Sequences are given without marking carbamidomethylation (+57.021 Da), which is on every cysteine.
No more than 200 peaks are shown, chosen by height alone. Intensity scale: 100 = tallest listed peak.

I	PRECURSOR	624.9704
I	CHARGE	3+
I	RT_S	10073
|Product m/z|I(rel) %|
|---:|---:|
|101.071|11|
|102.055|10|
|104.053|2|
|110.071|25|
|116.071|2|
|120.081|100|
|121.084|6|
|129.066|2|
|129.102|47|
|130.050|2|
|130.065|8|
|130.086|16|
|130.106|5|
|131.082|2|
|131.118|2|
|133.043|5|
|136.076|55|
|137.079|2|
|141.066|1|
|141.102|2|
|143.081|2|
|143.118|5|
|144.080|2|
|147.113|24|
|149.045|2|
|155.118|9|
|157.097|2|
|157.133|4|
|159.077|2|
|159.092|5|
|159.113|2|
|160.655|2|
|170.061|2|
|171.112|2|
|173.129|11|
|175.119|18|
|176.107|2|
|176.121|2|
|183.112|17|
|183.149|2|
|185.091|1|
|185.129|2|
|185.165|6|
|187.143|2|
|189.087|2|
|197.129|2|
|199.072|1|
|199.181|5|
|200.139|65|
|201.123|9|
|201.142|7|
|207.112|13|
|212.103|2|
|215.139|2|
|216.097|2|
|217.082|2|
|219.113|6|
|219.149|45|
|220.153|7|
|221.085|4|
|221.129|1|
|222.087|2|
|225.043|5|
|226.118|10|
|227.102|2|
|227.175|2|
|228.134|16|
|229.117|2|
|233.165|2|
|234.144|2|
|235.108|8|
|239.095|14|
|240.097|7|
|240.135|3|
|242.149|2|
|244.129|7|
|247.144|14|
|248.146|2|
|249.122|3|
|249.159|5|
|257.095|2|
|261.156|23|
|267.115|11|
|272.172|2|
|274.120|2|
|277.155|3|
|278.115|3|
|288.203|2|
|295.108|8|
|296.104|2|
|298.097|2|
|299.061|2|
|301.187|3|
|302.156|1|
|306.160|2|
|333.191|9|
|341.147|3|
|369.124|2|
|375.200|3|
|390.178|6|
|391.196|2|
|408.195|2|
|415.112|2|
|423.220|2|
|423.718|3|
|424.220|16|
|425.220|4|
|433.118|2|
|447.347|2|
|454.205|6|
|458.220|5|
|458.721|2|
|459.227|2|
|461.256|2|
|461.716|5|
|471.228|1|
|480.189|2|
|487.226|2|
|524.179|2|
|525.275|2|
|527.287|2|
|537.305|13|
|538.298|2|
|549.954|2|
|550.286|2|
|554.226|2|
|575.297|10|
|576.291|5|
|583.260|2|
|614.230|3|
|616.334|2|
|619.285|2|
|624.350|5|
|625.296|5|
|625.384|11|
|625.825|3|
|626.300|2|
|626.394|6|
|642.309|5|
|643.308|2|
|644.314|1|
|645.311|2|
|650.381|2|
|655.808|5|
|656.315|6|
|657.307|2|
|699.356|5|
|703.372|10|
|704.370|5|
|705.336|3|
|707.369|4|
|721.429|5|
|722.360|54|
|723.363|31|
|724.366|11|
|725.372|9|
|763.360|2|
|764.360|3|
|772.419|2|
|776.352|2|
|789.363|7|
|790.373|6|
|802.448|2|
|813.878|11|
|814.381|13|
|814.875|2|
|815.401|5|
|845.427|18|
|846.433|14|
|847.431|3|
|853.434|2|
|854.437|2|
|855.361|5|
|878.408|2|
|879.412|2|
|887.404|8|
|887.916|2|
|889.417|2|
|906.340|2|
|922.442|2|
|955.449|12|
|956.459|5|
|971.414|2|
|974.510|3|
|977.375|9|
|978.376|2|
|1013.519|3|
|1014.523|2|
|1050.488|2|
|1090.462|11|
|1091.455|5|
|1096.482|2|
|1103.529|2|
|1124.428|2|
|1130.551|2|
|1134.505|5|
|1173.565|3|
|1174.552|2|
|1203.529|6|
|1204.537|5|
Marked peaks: 147.113: y1 +K | 261.156: y2 +N | 131.082: y2^2+ | 424.220: y3 +Y | 537.305: y4 +L | 650.381: y5 +I | 721.429: y6 +A | 1013.519: y8 +YE | 1173.565: y9 +C | 655.808: y10^2+ +H | 763.360: y13^2+ +GSA | 813.878: y14^2+ +T | 887.404: y15^2+ +F | 247.144: b2 +VF | 129.102: y1-H2O | 130.086: y1-NH3 | 244.129: y2-NH3 | 878.408: y15-H2O^2+ | 219.149: a2 | 619.285: precursor-NH3^3+ | 216.097: int. GSA | 391.196: int. LYN | 524.179: int. CYEA | 102.055: E immonium | 110.071: H immonium | 120.081: F immonium | 133.043: C(cam) immonium | 136.076: Y immonium | 121.084: F immonium isotope | 137.079: Y immonium isotope | 220.153: a2 isotope | 248.146: b2 isotope | 425.220: y3 isotope | 656.315: y10^2+ isotope | 814.381: y14^2+ isotope | 1014.523: y8 isotope
Top hit: VFTGSAHCYEAILYNK (99%)
Chemical formula: C85H125N21O25S
Matched intensity: 37%
Taxon: Homo sapiens
Residues the ladder does not order: G4-A6, Y9-E10

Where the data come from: The sample under study is from Homo sapiens. The sample: material: ejaculated spermatozoa. The peptides come from proteins digested with trypsin. Fragmentation technique: HCD.